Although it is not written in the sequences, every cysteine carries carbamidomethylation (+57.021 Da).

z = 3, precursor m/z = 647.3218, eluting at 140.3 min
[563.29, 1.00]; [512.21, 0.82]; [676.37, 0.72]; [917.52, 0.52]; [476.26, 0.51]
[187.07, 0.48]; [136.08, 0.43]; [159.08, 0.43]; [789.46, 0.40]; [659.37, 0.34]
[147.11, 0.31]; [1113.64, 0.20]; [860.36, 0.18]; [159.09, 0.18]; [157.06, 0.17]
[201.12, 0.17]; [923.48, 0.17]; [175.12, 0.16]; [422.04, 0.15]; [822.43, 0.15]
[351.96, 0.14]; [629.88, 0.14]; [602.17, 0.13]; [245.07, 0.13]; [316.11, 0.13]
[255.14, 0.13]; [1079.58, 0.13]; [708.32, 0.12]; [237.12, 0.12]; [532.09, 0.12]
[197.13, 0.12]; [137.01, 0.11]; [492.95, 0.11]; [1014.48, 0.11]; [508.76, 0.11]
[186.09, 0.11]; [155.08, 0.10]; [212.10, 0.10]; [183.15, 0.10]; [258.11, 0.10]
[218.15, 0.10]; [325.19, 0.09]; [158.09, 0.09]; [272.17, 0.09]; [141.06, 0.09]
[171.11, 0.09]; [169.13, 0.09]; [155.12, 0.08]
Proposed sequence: GEEPGGGQDPVQLLSGFPR (high, 99%)
Chemical formula: C84H130N24O29 | Explained intensity: 61% | Bonds covered: 10 of 18 | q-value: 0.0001 | Precursor neutral mass: 1938.944 Da
Interpreted peaks: int PG = 155.08 | y1-NH3 = 158.09 | a2 = 159.08 | int PV-CO = 169.13 | y1 = 175.12 | int GQ = 186.09 | b2 = 187.07 | int PV = 197.13 | int LS = 201.12 | int PGG = 212.10 | y2-NH3 = 255.14 | y2 = 272.17 | b3 = 316.11 | int PVQ = 325.19 | y4 = 476.26 | int PGGGQD = 512.21 | y5 = 563.29 | y6 = 676.37 | y7 = 789.46 | y8 = 917.52 | y10 = 1113.64
Likely co-fragmented peptide: KTEEAGDEVETFGLGVTYEQALAK/4 at m/z 647.07, with y1 = 147.11 | y2 = 218.15 | y6 = 659.37 | y7 = 822.43 | b8 = 860.36 | y8 = 923.48

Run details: Species in the dataset: Macaca mulatta and Rattus norvegicus. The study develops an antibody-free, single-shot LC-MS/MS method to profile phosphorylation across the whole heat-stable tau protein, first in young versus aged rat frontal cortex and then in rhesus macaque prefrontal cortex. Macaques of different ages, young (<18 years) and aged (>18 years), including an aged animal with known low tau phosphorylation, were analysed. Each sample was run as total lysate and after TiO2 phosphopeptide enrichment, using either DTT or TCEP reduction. The peptides result from digestion with trypsin. For these measurements the instrument was Q Exactive.